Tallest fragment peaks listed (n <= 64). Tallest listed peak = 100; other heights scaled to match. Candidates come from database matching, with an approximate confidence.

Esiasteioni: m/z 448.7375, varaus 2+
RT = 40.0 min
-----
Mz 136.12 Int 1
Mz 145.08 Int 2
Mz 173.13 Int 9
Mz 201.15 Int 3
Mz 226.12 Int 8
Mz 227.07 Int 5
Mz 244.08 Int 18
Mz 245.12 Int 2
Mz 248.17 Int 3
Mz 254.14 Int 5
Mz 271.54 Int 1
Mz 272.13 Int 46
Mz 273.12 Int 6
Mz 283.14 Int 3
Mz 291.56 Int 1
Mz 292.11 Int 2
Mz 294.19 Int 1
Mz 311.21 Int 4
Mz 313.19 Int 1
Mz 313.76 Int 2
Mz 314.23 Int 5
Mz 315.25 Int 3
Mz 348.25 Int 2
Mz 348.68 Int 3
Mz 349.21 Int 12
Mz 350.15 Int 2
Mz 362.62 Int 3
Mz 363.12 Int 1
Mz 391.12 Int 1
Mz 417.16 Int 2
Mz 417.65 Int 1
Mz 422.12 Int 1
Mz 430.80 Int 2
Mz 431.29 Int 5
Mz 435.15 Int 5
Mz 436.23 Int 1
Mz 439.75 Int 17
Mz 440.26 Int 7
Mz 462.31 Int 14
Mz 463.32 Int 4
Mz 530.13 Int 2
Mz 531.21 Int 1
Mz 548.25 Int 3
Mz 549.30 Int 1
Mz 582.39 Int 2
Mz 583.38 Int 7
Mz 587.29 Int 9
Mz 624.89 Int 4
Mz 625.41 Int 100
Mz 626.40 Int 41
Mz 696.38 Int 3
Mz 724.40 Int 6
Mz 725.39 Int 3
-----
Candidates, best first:
* DGVYLTTK 99%
Modifications: none
Monoisotopic mass: 895.4651 Da
Precursor mass error: -5.2 ppm
Bond coverage: 5 of 7
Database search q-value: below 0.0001
Species: Prymnesium parvum
Stretches of unproven order: D1-G2, T7-K8
Peak labels:
-----
Mz 136.12 Int 1 [?]
Mz 145.08 Int 2 [?]
Mz 173.13 Int 9 [b2]
Mz 201.15 Int 3 [?]
Mz 226.12 Int 8 [?]
Mz 227.07 Int 5 [?]
Mz 244.08 Int 18 [a3]
Mz 245.12 Int 2 [?]
Mz 248.17 Int 3 [y2]
Mz 254.14 Int 5 [b3-H2O]
Mz 271.54 Int 1 [?]
Mz 272.13 Int 46 [b3]
Mz 273.12 Int 6 [?]
Mz 283.14 Int 3 [?]
Mz 291.56 Int 1 [?]
Mz 292.11 Int 2 [?]
Mz 294.19 Int 1 [?]
Mz 311.21 Int 4 [?]
Mz 313.19 Int 1 [?]
Mz 313.76 Int 2 [?]
Mz 314.23 Int 5 [?]
Mz 315.25 Int 3 [?]
Mz 348.25 Int 2 [?]
Mz 348.68 Int 3 [?]
Mz 349.21 Int 12 [y3]
Mz 350.15 Int 2 [y3 isotope]
Mz 362.62 Int 3 [?]
Mz 363.12 Int 1 [?]
Mz 391.12 Int 1 [?]
Mz 417.16 Int 2 [?]
Mz 417.65 Int 1 [?]
Mz 422.12 Int 1 [?]
Mz 430.80 Int 2 [?]
Mz 431.29 Int 5 [?]
Mz 435.15 Int 5 [b4]
Mz 436.23 Int 1 [b4 isotope]
Mz 439.75 Int 17 [parent-H2O++]
Mz 440.26 Int 7 [?]
Mz 462.31 Int 14 [y4]
Mz 463.32 Int 4 [y4 isotope]
Mz 530.13 Int 2 [?]
Mz 531.21 Int 1 [?]
Mz 548.25 Int 3 [b5]
Mz 549.30 Int 1 [b5 isotope]
Mz 582.39 Int 2 [?]
Mz 583.38 Int 7 [?]
Mz 587.29 Int 9 [?]
Mz 624.89 Int 4 [?]
Mz 625.41 Int 100 [y5]
Mz 626.40 Int 41 [y5 isotope]
Mz 696.38 Int 3 [?]
Mz 724.40 Int 6 [y6]
Mz 725.39 Int 3 [y6 isotope]
-----

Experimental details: The biological material was derived from Prymnesium parvum. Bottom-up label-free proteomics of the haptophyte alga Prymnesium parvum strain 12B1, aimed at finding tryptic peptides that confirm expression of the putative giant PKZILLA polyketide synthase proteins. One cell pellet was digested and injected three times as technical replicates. Conditions of this sample: strain: 12B1; material: lyophilized cell pellet; extract: tryptic peptides (urea/SDS lysate). Protein cleavage by trypsin. Fragmentation by CID; spectra measured on Orbitrap Fusion. Fragment masses are of low resolution, good to about 0.5 m/z.